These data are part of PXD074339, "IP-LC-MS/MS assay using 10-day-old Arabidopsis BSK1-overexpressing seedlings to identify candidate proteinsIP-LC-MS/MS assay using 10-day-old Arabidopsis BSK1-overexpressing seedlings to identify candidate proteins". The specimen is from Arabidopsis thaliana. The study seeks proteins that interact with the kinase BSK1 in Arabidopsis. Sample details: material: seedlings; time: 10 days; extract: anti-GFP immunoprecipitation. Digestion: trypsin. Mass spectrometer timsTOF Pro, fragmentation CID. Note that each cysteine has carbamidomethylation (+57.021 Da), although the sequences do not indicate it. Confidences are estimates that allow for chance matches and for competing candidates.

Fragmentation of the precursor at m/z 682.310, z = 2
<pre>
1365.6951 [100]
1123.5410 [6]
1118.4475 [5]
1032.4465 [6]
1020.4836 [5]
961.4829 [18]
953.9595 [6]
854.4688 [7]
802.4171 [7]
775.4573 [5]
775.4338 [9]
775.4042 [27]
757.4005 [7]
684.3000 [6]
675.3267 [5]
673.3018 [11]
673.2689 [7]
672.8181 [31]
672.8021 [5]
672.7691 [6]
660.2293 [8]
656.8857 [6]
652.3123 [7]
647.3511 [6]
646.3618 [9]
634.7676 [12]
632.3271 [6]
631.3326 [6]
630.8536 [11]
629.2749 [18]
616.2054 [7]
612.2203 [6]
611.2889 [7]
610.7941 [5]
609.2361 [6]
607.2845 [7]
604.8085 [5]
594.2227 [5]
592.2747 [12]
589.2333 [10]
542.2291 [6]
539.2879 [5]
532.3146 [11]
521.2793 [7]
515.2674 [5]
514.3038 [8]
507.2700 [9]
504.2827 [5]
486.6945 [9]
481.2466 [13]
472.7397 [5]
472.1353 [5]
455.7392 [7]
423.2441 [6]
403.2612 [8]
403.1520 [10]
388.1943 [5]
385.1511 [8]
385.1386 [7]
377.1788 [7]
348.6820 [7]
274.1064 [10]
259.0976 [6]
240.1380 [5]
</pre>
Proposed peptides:
1. SGEEWENEAGKK (confidence 99%)
Modified residues: none
Molecular formula: C57H86N16O23
Cleavages seen: 5 of 11
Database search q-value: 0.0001
Observed mass: 1362.605 Da
Interpreted peaks: 532.3146 y5, 646.3618 y6, 775.4042 y7, 961.4829 y8, 481.2466 y8²⁺, 274.1064 b3, 403.1520 b4, 589.2333 b5, 514.3038 y5-H2O, 757.4005 y7-H2O, 472.7397 y8-NH3²⁺, 385.1386 b4-H2O